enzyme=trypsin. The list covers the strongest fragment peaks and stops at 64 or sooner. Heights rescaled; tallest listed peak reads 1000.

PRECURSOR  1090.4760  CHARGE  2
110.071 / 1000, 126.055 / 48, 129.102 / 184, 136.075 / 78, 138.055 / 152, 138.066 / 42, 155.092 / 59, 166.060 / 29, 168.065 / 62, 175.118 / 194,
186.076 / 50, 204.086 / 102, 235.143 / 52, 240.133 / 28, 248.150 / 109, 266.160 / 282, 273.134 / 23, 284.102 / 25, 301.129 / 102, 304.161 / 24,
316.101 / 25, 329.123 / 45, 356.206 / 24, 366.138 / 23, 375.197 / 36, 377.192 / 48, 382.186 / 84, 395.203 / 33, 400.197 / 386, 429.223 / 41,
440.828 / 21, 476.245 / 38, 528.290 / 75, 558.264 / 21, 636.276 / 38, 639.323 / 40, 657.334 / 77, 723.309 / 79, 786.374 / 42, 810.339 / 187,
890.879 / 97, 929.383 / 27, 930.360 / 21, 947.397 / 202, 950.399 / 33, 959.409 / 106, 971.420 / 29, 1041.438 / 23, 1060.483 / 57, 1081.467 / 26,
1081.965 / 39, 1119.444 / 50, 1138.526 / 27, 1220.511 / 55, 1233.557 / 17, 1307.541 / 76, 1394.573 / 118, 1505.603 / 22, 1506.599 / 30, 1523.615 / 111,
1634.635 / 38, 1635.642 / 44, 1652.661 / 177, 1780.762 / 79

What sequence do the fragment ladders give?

Precursor (2+) at m/z 1090.4760: neutral mass 2178.937 Da.

y ladder (C-terminus first), start = water + proton (19.018):
y1 175.118: +156.100 = R
y2 304.161: +129.043 = E
y3 375.197: +71.036 = A
y4 476.245: +101.048 = T
y5 636.276: +160.031 = C(+57.02)
y6 723.309: +87.033 = S
y7 810.339: +87.030 = S
y8 947.397: +137.058 = H
y9 1060.483: +113.086 = L/I
y10 1220.511: +160.028 = C(+57.02)
y11 1307.541: +87.030 = S
y12 1394.573: +87.032 = S
y13 1523.615: +129.042 = E
y14 1652.661: +129.046 = E
y15 1780.762: +128.101 = K
Gap between the last y ion and the whole peptide (MH+): 399.18 = a gap (residues unknown)

b-ion ladder, read starting at the N-terminus, from a single proton (1.007):
b 400.197: +399.190 = a gap (residues unknown)
b 528.290: +128.093 = K
b 657.334: +129.044 = E
b 786.374: +129.040 = E
b 1233.557: +447.183 = a gap (residues unknown)

From these steps alone: [gap 399.190]KEESSC[Carbamidomethyl]LHSSC[Carbamidomethyl]TAER. L is written for L/I.

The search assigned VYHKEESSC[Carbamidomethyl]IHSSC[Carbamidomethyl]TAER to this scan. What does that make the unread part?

399.190 = VYH (calculated 399.191)
Total: 2178.942 Da calculated, 2178.937 Da from the precursor.

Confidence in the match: high
Fragment annotation: 175.118: y1 +R | 304.161: y2 +E | 375.197: y3 +A | 476.245: y4 +T | 636.276: y5 +C[Carbamidomethyl] | 723.309: y6 +S | 810.339: y7 +S | 947.397: y8 +H | 1060.483: y9 +I | 1220.511: y10 +C[Carbamidomethyl] | 1307.541: y11 +S | 1394.573: y12 +S | 1523.615: y13 +E | 1652.661: y14 +E | 1780.762: y15 +K | 890.879: y15^2+ | 959.409: y16^2+ +H | 400.197: b3 +VYH | 528.290: b4 +K | 657.334: b5 +E | 786.374: b6 +E | 1233.557: b10 | 929.383: y8-H2O | 1505.603: y13-H2O | 1506.599: y13-NH3 | 1634.635: y14-H2O | 1635.642: y14-NH3 | 950.399: y16-H2O^2+ | 382.186: b3-H2O | 639.323: b5-H2O | 235.143: a2 | 1081.467: prec-H2O^2+ | 1081.965: prec-NH3^2+ | 266.160: internal HK | 273.134: internal YH-CO | 301.129: internal YH | 377.192: internal HKE-H2O | 395.203: internal HKE | 429.223: internal YHK | 558.264: internal YHKE | 110.071: imm H | 136.075: imm Y